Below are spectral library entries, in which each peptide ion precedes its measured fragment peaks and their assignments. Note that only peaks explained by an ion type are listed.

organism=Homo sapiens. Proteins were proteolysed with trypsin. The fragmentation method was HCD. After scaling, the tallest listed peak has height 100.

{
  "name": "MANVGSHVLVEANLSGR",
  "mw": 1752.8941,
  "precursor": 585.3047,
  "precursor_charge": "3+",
  "mzs": [110.071, 175.090, 175.118, 186.087, 203.084, 213.160, 237.134, 282.119, 317.126, 319.172, 381.186, 432.256, 546.297, 597.837, 617.336, 661.345, 669.858, 719.390, 746.379, 767.905, 776.411, 796.384, 811.934, 845.445, 958.526, 1057.595],
  "intensities": [14, 51, 14, 6, 44, 7, 5, 12, 25, 42, 14, 8, 37, 8, 53, 13, 14, 11, 81, 13, 45, 10, 56, 77, 100, 38],
  "assignment": ["imm. H", "a2", "y1", "AN internal", "b2", "VL internal", "HV internal", "GSH internal", "b3", "y3", "VGSH internal", "y4", "y5", "y11^2", "y6", "y13-NH3^2", "y13^2", "y14^2", "y7", "y15-NH3^2", "y15^2", "b8", "y16^2", "y8", "y9", "y10"]
}
Certainty: firm